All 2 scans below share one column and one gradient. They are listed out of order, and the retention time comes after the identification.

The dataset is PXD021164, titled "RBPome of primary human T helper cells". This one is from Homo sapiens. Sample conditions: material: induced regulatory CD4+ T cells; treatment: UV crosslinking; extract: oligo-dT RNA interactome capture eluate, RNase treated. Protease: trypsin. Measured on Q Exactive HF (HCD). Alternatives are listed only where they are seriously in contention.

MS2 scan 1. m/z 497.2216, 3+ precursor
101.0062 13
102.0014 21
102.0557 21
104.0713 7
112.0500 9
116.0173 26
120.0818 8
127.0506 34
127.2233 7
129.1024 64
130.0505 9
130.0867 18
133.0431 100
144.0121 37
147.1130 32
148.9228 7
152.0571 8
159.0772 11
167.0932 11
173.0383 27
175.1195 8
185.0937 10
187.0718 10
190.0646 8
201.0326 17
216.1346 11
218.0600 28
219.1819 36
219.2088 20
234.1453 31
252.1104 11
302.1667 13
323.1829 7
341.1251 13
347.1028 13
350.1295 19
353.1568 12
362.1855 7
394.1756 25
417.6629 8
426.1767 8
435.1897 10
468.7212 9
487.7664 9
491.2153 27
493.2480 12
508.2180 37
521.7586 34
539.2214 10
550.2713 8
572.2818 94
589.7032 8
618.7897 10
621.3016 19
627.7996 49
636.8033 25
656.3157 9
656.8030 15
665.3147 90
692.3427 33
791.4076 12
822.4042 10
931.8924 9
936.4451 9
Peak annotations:
* 147.1130 = y1 +K
* 234.1453 = y2 +S
* 394.1756 = y3 +C[Carbamidomethyl]
* 508.2180 = y4 +N
* 621.3016 = y5 +I
* 692.3427 = y6 +A
* 791.4076 = y7 +V
* 493.2480 = y8++ +H[Carbamidomethyl]
* 521.7586 = y9++ +G
* 572.2818 = y10++ +T
* 636.8033 = y11++ +E
* 665.3147 = y12++ +G
* 218.0600 = b2 +C[Carbamidomethyl]G
* 347.1028 = b3 +E
* 350.1295 = b6++ +TGH[Carbamidomethyl]
* 129.1024 = y1-H2O
* 130.0867 = y1-NH3
* 216.1346 = y2-H2O
* 627.7996 = y11-H2O++
* 656.3157 = y12-H2O++
* 656.8030 = y12-NH3++
* 341.1251 = b6-H2O++
* 426.1767 = b8-H2O++
* 133.0431 = a1
* 190.0646 = a2
* 491.2153 = p-H2O+++
* 159.0772 = internal TG
* 187.0718 = internal GE
* 252.1104 = internal GH[Carbamidomethyl]
* 353.1568 = internal TGH[Carbamidomethyl]
* 102.0557 = immonium E
Rank 1: C[Carbamidomethyl]GETGH[Carbamidomethyl]VAINC[Carbamidomethyl]SK
Confidence: high
RT (min): 29.6

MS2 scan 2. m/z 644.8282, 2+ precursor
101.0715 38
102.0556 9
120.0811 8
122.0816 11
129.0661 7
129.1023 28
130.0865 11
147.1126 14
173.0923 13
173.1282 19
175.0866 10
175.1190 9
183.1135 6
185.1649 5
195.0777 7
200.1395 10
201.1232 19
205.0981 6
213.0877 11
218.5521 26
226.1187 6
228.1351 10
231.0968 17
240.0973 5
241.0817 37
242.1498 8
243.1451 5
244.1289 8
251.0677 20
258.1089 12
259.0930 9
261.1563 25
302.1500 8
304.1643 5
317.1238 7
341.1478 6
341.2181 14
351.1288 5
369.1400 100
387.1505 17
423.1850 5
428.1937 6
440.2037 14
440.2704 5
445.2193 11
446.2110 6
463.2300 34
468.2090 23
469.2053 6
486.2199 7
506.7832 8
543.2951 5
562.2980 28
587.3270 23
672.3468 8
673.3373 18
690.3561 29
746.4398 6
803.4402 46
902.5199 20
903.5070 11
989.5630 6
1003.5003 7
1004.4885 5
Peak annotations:
* 147.1126 = y1 +K
* 261.1563 = y2 +N
* 463.2300 = y3 +W[Oxidation]
* 562.2980 = y4 +V
* 690.3561 = y5 +Q
* 803.4402 = y6 +I
* 259.0930 = b2 +EE
* 387.1505 = b3 +Q
* 486.2199 = b4 +V
* 129.1023 = y1-H2O
* 130.0865 = y1-NH3
* 243.1451 = y2-H2O
* 244.1289 = y2-NH3
* 445.2193 = y3-H2O
* 241.0817 = b2-H2O
* 369.1400 = b3-H2O
* 468.2090 = b4-H2O
* 102.0556 = a1
* 231.0968 = a2
* 200.1395 = internal QV-CO
* 228.1351 = internal QV
* 240.0973 = internal EQ-H2O
* 242.1498 = internal IQ
* 258.1089 = internal EQ
* 302.1500 = internal VW[Oxidation]
* 317.1238 = internal W[Oxidation]N
* 341.2181 = internal QVI
* 543.2951 = internal IQVW[Oxidation]
* 101.0715 = immonium Q
Rank 1: EEQVIQVW[Oxidation]NK
Confidence: high
RT (min): 69.5